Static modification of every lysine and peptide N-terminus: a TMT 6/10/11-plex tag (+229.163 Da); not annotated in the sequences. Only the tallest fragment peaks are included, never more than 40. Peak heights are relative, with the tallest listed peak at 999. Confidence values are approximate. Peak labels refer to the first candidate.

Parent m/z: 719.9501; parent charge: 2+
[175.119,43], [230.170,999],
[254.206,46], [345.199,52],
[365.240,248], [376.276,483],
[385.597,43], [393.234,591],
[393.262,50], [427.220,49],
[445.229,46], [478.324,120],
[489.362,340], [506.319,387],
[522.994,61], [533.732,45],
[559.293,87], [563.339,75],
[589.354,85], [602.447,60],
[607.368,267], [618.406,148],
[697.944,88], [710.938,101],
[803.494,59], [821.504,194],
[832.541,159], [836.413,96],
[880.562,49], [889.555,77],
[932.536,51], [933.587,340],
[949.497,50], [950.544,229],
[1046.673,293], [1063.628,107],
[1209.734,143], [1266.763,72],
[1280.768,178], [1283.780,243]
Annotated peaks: y1 +K (376.28); y2 +L (489.36); y3 +E (618.41); y5 +LT (832.54); y6 +T (933.59); y7 +I (1046.67); b1 +Y (393.23); b2 +I (506.32); b3 +T (607.37); b5 +LT (821.50); b6 +E (950.54); b7 +L (1063.63); b3-H2O (589.35); b5-H2O (803.49); b6-H2O (932.54); a1 (365.24); a2 (478.32); int. TLTE (445.23); whole tag (230.17)
ID: YITLTELK
Confidence in the match: confident, 99%
Modified residues: only the fixed ones; Chemical formula: C62[13C]8H117N11[15N]2O18; Monoisotopic mass: 1437.8849 Da; Share of listed intensity explained: 75%; Bond coverage: 6 of 7; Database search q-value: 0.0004; Observed mass: 1437.886 Da; Residues whose order the peaks leave open: L4-T5

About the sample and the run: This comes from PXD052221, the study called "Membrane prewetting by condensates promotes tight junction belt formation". Origin (species): Canis lupus familiaris. Recorded for this sample: strain: MDCK-II. The protease here was trypsin. MS used: Orbitrap Fusion Lumos.